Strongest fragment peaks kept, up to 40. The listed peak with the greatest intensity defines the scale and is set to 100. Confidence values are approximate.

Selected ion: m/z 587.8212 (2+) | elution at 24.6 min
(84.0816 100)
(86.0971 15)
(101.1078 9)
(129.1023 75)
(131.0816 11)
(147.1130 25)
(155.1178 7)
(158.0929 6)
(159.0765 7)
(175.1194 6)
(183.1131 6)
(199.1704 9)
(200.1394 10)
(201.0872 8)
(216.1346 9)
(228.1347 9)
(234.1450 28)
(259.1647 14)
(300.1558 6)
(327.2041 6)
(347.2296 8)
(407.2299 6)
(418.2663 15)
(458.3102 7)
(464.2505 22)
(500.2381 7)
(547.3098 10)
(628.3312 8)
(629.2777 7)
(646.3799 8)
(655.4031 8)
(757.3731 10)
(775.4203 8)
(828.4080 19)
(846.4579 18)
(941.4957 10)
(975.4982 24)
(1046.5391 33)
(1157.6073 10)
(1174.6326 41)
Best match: KAEAEVEALSK, 0.99
Molecular formula: C50H87N13O19; Calculated monoisotopic mass: 1173.6241 Da; Mass error: +3.2 ppm; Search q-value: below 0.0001; Order taken from the database: none
Matched peaks:
y1: 147.1130
y2: 234.1450
y3: 347.2296
y4: 418.2663
y5: 547.3098
y6: 646.3799
y7: 775.4203
y8: 846.4579
y9: 975.4982
y10: 1046.5391
b2: 200.1394
b6: 628.3312
b7: 757.3731
b8: 828.4080
b9: 941.4957
y1-H2O: 129.1023
y2-H2O: 216.1346
b2-NH3: 183.1131
a1: 101.1078
p: 1174.6326
int. AE: 201.0872
int. AEV: 300.1558
immonium K-NH3: 84.0816
immonium L/I: 86.0971

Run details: Recorded for this sample: organism: Treponema phagedenis; material: cell pellet. Protease: trypsin. Acquisition was done on Q Exactive.